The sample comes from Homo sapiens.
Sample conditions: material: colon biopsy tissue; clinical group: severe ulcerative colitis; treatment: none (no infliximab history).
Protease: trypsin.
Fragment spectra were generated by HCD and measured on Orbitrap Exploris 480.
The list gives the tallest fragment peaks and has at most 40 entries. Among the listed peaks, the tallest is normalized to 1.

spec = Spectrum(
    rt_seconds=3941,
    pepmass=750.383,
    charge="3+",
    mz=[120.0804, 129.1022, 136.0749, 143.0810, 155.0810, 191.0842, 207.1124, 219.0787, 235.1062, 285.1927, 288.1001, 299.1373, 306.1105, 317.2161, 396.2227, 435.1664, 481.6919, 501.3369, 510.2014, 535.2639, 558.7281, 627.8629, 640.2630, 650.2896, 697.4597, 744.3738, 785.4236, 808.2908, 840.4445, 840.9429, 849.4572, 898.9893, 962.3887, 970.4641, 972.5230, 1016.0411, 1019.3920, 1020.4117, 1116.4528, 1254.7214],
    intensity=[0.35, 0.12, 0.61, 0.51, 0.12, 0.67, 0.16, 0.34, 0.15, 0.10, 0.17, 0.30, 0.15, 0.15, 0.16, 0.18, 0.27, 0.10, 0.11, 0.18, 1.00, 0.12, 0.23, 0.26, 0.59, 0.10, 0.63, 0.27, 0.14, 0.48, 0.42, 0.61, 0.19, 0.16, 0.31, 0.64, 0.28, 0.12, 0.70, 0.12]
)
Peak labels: 317.22 -> y3 +GLK, 501.34 -> y5 +AL, 697.46 -> y7 +PV, 1254.72 -> y12, 627.86 -> y12^2+, 785.42 -> y15^2+ +GEE, 849.46 -> y16^2+ +Q, 898.99 -> y17^2+ +V, 972.52 -> y18^2+ +F, 1016.04 -> y19^2+ +S, 219.08 -> b2 +SM, 306.11 -> b3 +S, 129.10 -> y1-H2O, 840.44 -> y16-H2O^2+, 840.94 -> y16-NH3^2+, 288.10 -> b3-H2O, 435.17 -> b4-H2O, 191.08 -> a2, 744.37 -> precursor-H2O^3+, 207.11 -> internal SF-CO, 235.11 -> internal SF, 120.08 -> imm(F)
Ranking: {"SMSFVQGEESNDKIPVALGLK": 0.90}
Modified residues: none
Formula: C98H161N25O33S
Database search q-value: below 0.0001
Protein: Interleukin-1 beta (IL1B, P01584)
Protein positions: 159-179
Precursor neutral mass: 2248.127 Da
Specificity: one end was not made by the enzyme